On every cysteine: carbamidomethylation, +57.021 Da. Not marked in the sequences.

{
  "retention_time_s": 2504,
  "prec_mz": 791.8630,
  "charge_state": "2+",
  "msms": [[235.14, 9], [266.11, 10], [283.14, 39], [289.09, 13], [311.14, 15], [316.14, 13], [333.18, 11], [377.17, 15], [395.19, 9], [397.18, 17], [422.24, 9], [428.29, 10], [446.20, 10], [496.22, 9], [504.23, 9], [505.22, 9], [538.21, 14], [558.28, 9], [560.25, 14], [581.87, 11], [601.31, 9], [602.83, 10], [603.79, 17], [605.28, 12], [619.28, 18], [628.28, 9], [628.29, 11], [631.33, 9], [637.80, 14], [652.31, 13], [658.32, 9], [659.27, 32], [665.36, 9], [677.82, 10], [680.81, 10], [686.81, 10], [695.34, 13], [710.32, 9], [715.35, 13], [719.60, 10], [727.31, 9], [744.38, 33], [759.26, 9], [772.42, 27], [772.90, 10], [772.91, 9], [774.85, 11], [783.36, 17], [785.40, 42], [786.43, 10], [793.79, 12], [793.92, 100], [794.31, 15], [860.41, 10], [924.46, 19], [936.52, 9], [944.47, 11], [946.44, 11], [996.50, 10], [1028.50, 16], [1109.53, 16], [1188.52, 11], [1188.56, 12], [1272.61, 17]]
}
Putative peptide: YFYNAKAGLCQTF
ID confidence: more likely than not, 70%
Measured neutral mass: 1581.711 Da
Fragment assignments: 283.14 a2, 659.27 b5, 924.46 y8, 783.36 prec-NH3++, 1272.61 y11, 1109.53 y10, 1028.50 b9, 311.14 b2, 377.17 y3-H2O, 1188.56 b10, 628.29 y11-NH3++, 446.20 a3, 710.32 y12++, 395.19 y3

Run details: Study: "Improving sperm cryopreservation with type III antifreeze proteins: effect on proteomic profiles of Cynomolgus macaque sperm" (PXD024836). The sample: organism: Macaca fascicularis; material: sperm. The proteins underwent trypsin digestion. Spectra from timsTOF Pro.